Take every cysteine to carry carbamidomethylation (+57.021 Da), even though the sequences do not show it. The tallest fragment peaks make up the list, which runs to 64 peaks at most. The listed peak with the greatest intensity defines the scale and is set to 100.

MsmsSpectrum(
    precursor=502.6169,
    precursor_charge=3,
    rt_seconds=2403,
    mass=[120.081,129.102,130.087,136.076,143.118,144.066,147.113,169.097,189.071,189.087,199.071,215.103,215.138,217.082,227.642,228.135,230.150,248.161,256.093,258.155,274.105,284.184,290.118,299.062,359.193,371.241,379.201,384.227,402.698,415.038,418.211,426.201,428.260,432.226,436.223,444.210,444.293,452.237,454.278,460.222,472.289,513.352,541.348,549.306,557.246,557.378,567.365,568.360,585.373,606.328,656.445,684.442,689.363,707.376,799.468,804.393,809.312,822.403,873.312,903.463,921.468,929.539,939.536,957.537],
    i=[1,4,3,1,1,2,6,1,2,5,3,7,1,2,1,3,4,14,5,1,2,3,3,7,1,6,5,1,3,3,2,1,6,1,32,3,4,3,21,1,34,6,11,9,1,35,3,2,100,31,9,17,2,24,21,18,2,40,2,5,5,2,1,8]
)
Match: RTLTLVDTGIGMTK
P(correct): 0.50
Close rivals: RTLTIVDTGIGMTK [0.50]
Mass alone cannot separate the I and L versions.
Marked peaks for the leading candidate:
| m/z | ion |
|---|---|
| 129.102 | y1-H2O |
| 130.087 | y1-NH3 |
| 147.113 | y1 |
| 189.071 | int GM |
| 189.087 | int DT-CO |
| 199.071 | int DT-H2O |
| 215.103 | int VD |
| 215.138 | int TL |
| 217.082 | int DT |
| 227.642 | b4-H2O++ |
| 228.135 | b4-NH3++ |
| 230.150 | y2-H2O |
| 248.161 | y2 |
| 256.093 | int DTG-H2O |
| 258.155 | b2 |
| 274.105 | int DTG |
| 284.184 | b5-H2O++ |
| 290.118 | int GMT |
| 371.241 | b3 |
| 379.201 | y3 |
| 402.698 | y8-H2O++ |
| 418.211 | y4-H2O |
| 436.223 | y4 |
| 444.293 | a4 |
| 452.237 | y9-H2O++ |
| 454.278 | b4-H2O |
| 472.289 | b4 |
| 549.306 | y5 |
| 557.378 | a5 |
| 567.365 | b5-H2O |
| 585.373 | b5 |
| 606.328 | y6 |
| 656.445 | a6 |
| 684.442 | b6 |
| 689.363 | y7-H2O |
| 707.376 | y7 |
| 799.468 | b7 |
| 804.393 | y8-H2O |
| 822.403 | y8 |
| 903.463 | y9-H2O |
| 921.468 | y9 |
| 929.539 | a9 |
| 939.536 | b9-H2O |
| 957.537 | b9 |

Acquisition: The sample was obtained from Homo sapiens. Precursors were fragmented using HCD.